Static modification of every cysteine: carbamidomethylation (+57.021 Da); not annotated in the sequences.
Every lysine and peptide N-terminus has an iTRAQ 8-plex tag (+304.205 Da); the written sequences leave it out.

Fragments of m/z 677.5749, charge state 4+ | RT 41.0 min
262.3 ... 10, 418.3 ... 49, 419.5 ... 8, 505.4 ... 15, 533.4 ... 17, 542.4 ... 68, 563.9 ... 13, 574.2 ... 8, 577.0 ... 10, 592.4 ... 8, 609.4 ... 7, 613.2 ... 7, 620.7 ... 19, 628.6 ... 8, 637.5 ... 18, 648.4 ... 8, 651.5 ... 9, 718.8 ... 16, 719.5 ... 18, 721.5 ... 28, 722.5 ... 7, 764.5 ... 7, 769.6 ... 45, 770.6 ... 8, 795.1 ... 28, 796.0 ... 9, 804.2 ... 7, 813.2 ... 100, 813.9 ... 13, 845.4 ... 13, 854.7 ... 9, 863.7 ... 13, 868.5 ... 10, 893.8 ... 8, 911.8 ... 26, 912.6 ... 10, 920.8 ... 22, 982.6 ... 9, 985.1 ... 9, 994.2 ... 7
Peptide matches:
  LSSEM[+15.9949]NTSTVNSAREELM[+15.9949]ESR | 0.99
Mods: oxidation on M5 and oxidation on M18
Matched intensity: 64%
What each peak is:
262.3: y2
418.3: b1
419.5: b1 iso1
505.4: b2
533.4: y8^2+
542.4: y14^3+ or b7^2+
592.4: b3
651.5: y5
718.8: y12^2+
721.5: b4
722.5: b4 iso1
769.6: y13^2+
813.2: y14^2+
863.7: y15^2+
868.5: b5
920.8: y16^2+
982.6: b6
985.1: y17-H2O^2+
994.2: y17^2+

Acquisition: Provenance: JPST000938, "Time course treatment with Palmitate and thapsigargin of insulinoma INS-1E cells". The sample was sourced from Rattus rattus. Proteins were subjected to digestion with trypsin. Measured on LTQ Orbitrap Velos (CID). Fragment tolerance: 0.5 m/z.